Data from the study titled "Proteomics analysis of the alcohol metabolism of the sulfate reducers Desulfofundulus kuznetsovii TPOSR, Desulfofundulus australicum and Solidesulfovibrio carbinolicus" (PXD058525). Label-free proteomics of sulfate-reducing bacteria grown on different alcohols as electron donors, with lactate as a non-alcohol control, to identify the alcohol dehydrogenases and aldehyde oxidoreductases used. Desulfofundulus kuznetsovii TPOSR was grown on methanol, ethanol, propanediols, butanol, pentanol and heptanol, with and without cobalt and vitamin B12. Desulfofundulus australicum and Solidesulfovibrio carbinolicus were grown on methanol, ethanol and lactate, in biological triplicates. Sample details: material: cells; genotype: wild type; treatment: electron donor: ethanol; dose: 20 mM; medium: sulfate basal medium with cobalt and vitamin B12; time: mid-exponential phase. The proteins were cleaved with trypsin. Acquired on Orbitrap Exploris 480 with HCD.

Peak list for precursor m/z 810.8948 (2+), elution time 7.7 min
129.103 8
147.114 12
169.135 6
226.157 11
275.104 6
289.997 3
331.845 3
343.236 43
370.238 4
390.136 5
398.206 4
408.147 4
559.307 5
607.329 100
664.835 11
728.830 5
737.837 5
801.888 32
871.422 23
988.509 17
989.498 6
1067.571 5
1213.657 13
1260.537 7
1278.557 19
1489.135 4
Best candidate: EYDPKGDKETDPVK
Assignment confidence: probable, 90%
Alternatives: nothing close
Mods: none; Elemental formula: C70H109N17O27; Monoisotopic mass: 1619.7679 Da; Precursor error: +4.4 ppm; Protein: Type I-E CRISPR-associated protein Cas7/Cse4/CasC (cas7e, A0A4P6HI18); Order taken from the database: E1-Y2, P4-K5, G6-E9, T10-D11, P12-V13
Assigned peaks:
y1-H2O	129.103
y1	147.114
internal-PK	226.157
b2-H2O	275.104
y3	343.236
b3-H2O	390.136
internal-DPKG	398.206
b3	408.147
y5	559.307
y11++	607.329
y12++	664.835
b13-H2O++	728.830
b13++	737.837
parent-H2O++	801.888
y9	988.509
y11	1213.657
b11-H2O	1260.537
b11	1278.557